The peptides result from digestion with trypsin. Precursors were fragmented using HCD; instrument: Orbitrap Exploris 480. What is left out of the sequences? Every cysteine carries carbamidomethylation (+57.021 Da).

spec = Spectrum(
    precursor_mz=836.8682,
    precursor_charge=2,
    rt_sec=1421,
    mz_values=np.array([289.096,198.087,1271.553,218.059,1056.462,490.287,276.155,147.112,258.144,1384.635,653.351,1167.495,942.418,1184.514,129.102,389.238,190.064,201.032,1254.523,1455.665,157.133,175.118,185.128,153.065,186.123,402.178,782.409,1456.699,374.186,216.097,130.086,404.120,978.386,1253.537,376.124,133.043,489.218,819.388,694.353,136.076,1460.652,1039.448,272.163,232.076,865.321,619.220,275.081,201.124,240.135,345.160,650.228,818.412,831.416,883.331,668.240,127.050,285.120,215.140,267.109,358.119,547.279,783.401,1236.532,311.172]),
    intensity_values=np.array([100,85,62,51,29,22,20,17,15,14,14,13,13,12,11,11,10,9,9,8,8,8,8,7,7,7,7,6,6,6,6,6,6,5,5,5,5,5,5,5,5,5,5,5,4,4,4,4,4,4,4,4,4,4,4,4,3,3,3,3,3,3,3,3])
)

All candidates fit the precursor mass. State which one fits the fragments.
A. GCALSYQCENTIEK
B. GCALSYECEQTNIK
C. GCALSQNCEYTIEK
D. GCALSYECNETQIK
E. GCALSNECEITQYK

Option: C; peptide: GCALSQNCEYTIEK.

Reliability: very high
Peak assignments: 147.11 = y1; 276.16 = y2; 389.24 = y3; 490.29 = y4; 653.35 = y5; 942.42 = y7; 1056.46 = y8; 1184.51 = y9; 1271.55 = y10; 1384.64 = y11; 1455.67 = y12; 218.06 = b2; 289.10 = b3; 402.18 = b4; 489.22 = b5; 129.10 = y1-H2O; 130.09 = y1-NH3; 258.14 = y2-H2O; 1039.45 = y8-NH3; 1167.50 = y9-NH3; 1253.54 = y10-H2O; 1254.52 = y10-NH3; 190.06 = a2; 374.19 = a4; 157.13 = int. AL-CO; 185.13 = int. AL; 198.09 = int. SQ-H2O; 201.12 = int. LS; 215.14 = int. TI; 216.10 = int. SQ; 232.08 = int. CA; 275.08 = int. NC; 345.16 = int. CAL; 404.12 = int. NCE; 133.04 = C(cam) immonium; 136.08 = Y immonium